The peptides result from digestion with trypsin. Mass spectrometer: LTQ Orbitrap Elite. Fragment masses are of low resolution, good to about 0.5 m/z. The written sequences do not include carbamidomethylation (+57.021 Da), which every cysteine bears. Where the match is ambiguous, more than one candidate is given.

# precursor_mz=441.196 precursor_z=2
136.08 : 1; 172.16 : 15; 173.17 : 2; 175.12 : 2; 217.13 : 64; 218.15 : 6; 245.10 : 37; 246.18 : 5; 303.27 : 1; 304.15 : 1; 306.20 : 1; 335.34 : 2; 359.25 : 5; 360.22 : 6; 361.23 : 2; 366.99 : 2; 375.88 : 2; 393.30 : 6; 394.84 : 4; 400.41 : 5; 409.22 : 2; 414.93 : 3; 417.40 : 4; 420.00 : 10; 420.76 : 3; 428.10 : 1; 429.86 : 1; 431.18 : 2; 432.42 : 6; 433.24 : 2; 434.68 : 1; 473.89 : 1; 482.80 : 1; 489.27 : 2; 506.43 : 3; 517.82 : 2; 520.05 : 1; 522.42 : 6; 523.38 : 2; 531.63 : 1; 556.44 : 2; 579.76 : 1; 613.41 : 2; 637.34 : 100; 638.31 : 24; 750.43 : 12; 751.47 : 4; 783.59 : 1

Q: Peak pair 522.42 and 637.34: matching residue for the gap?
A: Gap of 114.92 observed, consistent with residue mass 115.03 for aspartate (D).

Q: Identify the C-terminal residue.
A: Residue: arginine (R).

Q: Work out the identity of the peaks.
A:
217.13 a2
245.10 b2
360.22 b3
361.23 b3 isotope
393.30 y3
432.42 p-H2O++
522.42 y4
523.38 y4 isotope
637.34 y5
638.31 y5 isotope
750.43 y6
751.47 y6 isotope

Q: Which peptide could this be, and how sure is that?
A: MIDESMR (confidence 99%)

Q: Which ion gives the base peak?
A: At m/z 637.34 the ion is y5, which denotes the last 5 residues (DESMR), charge 1+.

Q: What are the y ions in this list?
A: y3, y4, y5 and y6.